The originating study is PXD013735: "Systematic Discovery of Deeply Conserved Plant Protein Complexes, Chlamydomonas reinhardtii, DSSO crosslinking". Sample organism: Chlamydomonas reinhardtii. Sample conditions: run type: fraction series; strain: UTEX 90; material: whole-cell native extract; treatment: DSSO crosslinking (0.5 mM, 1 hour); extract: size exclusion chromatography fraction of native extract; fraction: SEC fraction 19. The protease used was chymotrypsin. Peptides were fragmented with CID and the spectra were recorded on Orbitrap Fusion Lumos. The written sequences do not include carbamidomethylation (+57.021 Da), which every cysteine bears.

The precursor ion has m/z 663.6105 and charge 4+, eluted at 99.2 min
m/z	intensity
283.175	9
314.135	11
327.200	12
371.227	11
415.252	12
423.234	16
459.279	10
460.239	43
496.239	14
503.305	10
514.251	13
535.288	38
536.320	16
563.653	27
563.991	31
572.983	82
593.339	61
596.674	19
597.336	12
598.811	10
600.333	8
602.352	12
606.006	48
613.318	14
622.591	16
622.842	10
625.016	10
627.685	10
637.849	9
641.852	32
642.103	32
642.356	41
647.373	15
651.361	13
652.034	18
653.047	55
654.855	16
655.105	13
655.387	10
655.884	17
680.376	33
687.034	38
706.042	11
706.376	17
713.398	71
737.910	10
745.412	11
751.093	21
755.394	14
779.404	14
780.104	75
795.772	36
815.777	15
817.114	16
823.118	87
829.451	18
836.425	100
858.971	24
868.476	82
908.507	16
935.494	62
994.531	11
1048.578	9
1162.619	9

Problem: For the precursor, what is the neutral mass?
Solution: 2650.413 Da = 4 × (m/z − 1.00728).

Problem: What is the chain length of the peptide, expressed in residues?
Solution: A total of 26 residues.

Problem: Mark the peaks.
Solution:
mz,ion
314.14,b3
327.20,int NLV
371.23,int LVSA
423.23,y3
496.24,b5-18
514.25,b5
535.29,b16(3+)
536.32,y4
572.98,b17(3+)
593.34,y5
606.01,b18(3+)
613.32,b6
625.02,b19(3+)
627.69,y18(3+)
641.85,y25(4+)
642.10,y25(4+) isotope
642.36,y25(4+) 2nd isotope
651.36,y19(3+)
680.38,y20(3+)
687.03,b21(3+)
706.04,b22(3+)
706.38,b22(3+) isotope
713.40,y21(3+)
745.41,b15(2+)
751.09,y22(3+)
779.40,y7
780.10,y23(3+)
795.77,b24(3+)
823.12,y24(3+)
829.45,b25(3+)
836.43,y8
858.97,b17(2+)
908.51,b18(2+)
935.49,y9
994.53,b20(2+)
1048.58,y10
1162.62,y11

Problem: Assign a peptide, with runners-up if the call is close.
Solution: SPESLVSAVRAAAIHNLVGDAGLRTF
How sure: 99%